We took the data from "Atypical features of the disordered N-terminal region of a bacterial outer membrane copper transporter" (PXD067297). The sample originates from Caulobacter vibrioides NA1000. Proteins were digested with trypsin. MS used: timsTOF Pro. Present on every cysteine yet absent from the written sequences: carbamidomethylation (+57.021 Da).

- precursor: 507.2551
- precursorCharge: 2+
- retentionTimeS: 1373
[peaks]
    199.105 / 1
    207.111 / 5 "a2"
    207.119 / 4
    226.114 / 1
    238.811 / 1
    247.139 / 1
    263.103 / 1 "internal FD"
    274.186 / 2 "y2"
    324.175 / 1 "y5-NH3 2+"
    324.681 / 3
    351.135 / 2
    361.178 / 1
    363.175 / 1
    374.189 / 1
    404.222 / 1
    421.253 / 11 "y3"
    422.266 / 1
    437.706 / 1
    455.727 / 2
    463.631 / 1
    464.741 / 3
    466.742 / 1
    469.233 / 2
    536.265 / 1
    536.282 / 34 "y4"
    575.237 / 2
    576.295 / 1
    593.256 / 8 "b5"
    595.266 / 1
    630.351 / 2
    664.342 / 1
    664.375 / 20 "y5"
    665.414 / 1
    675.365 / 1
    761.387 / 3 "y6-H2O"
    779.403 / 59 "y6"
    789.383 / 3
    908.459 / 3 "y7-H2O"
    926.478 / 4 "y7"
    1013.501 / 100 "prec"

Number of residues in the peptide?
Residue count: 8.

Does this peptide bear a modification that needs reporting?
Modifications to report: none.

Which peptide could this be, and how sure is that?
SFDKDFVR
How sure: firm
Could also be: n/a

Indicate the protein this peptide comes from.
Putative phosphoribosylaminoimidazole-succinocarboxamide synthase 2 (purC2, Q9A3G2), residues 249 to 256.

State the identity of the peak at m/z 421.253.
m/z 421.253 corresponds to y3, i.e. the last 3 residues (FVR), charge 1+.

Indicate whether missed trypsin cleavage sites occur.
1 missed: after K4.